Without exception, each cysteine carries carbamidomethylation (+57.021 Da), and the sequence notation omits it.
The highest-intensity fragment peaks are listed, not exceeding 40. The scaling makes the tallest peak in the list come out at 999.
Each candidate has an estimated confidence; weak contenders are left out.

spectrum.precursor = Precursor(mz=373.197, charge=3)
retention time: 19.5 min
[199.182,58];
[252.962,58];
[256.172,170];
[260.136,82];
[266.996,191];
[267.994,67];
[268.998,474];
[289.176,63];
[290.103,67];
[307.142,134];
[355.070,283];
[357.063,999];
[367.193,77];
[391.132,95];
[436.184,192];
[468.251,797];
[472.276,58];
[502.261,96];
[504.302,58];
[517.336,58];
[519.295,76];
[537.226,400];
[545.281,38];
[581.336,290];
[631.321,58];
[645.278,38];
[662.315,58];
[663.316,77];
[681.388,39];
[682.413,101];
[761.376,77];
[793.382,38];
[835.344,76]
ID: RVPDITECK (confidence 99%)
Modified residues: only the fixed ones; Molecular formula: C46H80N14O16S; Matched intensity: 38%; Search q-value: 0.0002; Species: Mus musculus; Observed mass: 1116.569 Da; Order not shown by the fragments: R1-V2, P3-D4, C8-K9
Annotation:
307.142	y_2
436.184	y_3
537.226	y_4
256.172	b_2
468.251	b_4
581.336	b_5
367.193	p-H2O+++

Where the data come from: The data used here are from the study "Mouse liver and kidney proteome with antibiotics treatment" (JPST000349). The specimen is from Mus musculus. The digest was prepared with trypsin. The measurements were made on TripleTOF 5600.